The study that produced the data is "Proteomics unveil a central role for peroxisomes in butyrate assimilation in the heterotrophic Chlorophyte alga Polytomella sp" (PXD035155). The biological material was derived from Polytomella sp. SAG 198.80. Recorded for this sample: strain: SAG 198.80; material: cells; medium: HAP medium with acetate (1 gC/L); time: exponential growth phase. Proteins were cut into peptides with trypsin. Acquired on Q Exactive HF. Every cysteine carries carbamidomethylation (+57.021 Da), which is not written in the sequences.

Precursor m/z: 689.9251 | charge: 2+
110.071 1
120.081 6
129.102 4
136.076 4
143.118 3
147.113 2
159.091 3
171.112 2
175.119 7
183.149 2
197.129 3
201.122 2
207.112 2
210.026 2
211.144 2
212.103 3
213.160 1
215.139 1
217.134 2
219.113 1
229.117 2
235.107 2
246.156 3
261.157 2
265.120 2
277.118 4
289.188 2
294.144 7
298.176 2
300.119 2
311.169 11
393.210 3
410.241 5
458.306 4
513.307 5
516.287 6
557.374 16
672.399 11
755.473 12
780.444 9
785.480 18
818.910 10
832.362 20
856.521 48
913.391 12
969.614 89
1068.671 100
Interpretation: NPVVLALDAVLVR
Est. probability: 98%
PTMs: none; Elemental formula: C63H111N17O17; Calculated monoisotopic mass: 1377.8344 Da; Intensity explained: 72%; Backbone bonds with an ion: 8 of 12; Observed mass: 1377.836 Da; Stretches of unproven order: N1-P2, A9-V12
Identified fragments: internal-AV-28 at 143.12, internal-AV at 171.11, y1 at 175.12, internal-PV at 197.13, internal-LD-28 at 201.12, b2 at 212.10, internal-VL at 213.16, internal-LD at 229.12, b3-17 at 294.14, b3 at 311.17, b4-17 at 393.21, b4 at 410.24, y5 at 557.37, y6 at 672.40, y7 at 785.48, y8 at 856.52, y9 at 969.61, y10 at 1068.67